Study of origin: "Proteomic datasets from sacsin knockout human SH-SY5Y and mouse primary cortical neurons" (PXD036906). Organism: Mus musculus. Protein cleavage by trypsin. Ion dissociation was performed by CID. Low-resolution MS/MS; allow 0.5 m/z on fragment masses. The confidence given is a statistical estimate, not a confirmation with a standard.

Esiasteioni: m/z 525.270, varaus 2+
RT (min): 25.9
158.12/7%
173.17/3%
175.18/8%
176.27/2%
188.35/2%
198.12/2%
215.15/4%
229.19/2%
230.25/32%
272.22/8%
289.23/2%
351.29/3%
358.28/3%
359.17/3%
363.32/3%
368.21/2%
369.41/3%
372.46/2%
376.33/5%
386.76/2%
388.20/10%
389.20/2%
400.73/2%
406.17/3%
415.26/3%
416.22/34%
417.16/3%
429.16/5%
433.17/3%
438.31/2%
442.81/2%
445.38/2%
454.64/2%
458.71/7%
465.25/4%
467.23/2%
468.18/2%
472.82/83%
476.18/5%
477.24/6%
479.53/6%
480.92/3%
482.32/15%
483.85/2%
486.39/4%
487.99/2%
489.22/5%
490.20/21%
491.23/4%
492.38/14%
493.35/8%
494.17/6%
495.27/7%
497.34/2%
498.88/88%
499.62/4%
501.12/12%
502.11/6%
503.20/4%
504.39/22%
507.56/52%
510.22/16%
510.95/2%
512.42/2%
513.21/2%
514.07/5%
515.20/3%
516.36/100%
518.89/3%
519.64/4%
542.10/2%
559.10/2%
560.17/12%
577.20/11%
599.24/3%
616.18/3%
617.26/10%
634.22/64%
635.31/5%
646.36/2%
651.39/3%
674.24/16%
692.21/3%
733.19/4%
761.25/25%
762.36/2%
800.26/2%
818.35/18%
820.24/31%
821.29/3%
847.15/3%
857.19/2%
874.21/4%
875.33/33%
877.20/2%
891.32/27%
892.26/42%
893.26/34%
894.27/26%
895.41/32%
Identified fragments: y1 (175.18), y5 (433.17), y6 (490.20), y7 (577.20), y8 (634.22), b1 (416.22), b4 (617.26), b5 (674.24), b6 (761.25), b7 (818.35), b8 (875.33), y8-H2O (616.18), b4-H2O (599.24), a1 (388.20), b3 or y7-NH3 (560.17), prec-H2O++ (516.36), b1 iso1 (417.16), y6 iso1 (491.23), y8 iso1 (635.31), b6 iso1 (762.36)
Likeliest peptide: [+229.1629]-WGSGGSGGR
Confidence: confident, 99%
Bond coverage: 8 of 8; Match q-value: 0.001; Protein's organism: Mus musculus; Measured neutral mass: 1048.525 Da; Residues whose order the peaks leave open: none